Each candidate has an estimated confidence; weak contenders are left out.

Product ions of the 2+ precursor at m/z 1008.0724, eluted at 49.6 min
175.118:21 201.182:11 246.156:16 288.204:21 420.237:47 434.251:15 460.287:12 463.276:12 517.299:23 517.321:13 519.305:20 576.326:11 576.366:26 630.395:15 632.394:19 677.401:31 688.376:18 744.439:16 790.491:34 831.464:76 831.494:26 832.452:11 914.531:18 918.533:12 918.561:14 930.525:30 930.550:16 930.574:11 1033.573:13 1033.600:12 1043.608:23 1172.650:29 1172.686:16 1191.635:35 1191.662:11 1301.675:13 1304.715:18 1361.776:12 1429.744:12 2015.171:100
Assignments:
| m/z | ion |
|---|---|
| 175.12 | y1 +R |
| 288.20 | y2 +L |
| 914.53 | y9 |
| 420.24 | b1 +[+304.2054]-D |
| 519.31 | b2 +V |
| 632.39 | b3 +L |
Hits:
#1 [+304.2054]-DVLSGPLDSAVQLAGLR, fairly confident, 90%
Modified residues: an iTRAQ 8-plex tag on the N-terminus
Molecular formula: C81[13C]7H151N24[15N]O28
Calculated monoisotopic mass: 2014.1366 Da
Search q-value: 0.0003
Organism: Felis catus
Residues whose order the peaks leave open: S4-D8, S9-G15

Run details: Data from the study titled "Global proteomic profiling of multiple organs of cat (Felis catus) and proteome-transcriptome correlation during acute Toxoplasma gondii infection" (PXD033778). Taxonomy: Felis catus. Conditions of this sample: time: 7 days post-infection. The proteins had been digested by trypsin. The instrument used was TripleTOF 5600.